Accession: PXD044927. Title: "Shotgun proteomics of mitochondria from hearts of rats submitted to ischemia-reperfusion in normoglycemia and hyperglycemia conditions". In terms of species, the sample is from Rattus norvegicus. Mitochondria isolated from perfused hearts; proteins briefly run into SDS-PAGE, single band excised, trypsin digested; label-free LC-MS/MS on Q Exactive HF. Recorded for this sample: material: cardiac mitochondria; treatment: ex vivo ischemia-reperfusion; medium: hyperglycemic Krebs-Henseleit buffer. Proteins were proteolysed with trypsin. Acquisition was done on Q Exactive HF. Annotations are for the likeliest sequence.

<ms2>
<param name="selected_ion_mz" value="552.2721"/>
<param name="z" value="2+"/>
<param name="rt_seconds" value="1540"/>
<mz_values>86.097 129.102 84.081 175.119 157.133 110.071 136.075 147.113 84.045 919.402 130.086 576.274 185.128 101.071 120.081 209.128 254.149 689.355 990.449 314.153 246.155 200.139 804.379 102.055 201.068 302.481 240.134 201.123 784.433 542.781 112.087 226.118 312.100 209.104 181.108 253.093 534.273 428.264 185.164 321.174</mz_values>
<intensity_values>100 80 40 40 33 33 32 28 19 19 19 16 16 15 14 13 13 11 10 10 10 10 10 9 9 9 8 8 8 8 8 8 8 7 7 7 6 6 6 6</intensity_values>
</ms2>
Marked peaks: 86.10 = imm. L/I | 175.12 = y1 | 157.13 = a2 | 84.05 = imm. E-H2O | 919.40 = y8 | 576.27 = y5 | 185.13 = b2 | 689.36 = y6 | 990.45 = y9 | 246.16 = y2 | 804.38 = y7 | 102.06 = imm. E | 112.09 = imm. R-NH3
Candidate: LADDLSNEAR
Certainty: very high
Could also be: none
Formula: C44H74N14O19 | Calculated mass: 1102.5255 Da | Intensity explained: 42% | Protein match: Magnesium transporter MRS2 homolog, mitochondrial (Mrs2, Q9ET09) | Residues: 293-302 | Neutral mass: 1102.530 Da | Order not fixed by the main ion series: S6-E8